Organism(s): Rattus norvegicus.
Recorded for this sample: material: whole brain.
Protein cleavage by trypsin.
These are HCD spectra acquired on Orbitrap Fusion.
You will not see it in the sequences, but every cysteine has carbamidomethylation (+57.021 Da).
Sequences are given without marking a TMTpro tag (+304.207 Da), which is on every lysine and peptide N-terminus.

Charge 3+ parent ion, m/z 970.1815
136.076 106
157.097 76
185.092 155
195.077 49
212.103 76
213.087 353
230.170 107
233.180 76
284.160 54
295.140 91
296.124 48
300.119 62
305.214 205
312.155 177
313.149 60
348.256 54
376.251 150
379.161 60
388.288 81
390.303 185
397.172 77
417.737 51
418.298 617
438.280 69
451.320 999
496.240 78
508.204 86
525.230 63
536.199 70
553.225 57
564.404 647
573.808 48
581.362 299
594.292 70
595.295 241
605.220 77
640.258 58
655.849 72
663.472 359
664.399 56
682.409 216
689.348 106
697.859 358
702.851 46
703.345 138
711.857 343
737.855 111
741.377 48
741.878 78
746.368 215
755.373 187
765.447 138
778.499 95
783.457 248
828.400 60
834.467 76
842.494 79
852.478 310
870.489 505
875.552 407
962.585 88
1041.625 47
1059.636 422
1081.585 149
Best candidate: LYTTSPNM[+15.9949]EESYLPSPDVLK, 90%
Modified residues: oxidation on M8
Calculated monoisotopic mass: 2907.5073 Da
Precursor error: +5.3 ppm
Intensity explained: 68%
Cleavages seen: 13 of 19
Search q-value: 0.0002
Protein: Phosphoinositide phospholipase C (Plcl2, F1M324)
Species: Rattus norvegicus
Measured neutral mass: 2907.523 Da
Annotation: 451.320 is y1, 564.404 is y2, 663.472 is y3, 778.499 is y4, 875.552 is y5, 438.280 is y5²⁺, 962.585 is y6, 1059.636 is y7, 418.298 is b1, 581.362 is b2, 682.409 is b3, 783.457 is b4, 870.489 is b5, 1081.585 is b7, 1041.625 is y7-H2O, 664.399 is b3-H2O, 765.447 is b4-H2O, 852.478 is b5-H2O, 390.303 is a1, 842.494 is a5, 157.097 is internal SP-CO, 185.092 is internal SP, 212.103 is internal PN, 213.087 is internal PD, 300.119 is internal SPD, 312.155 is internal PDV, 397.172 is internal PSPD, 496.240 is internal PSPDV, 136.076 is Imm-Y, 305.214 is tag ion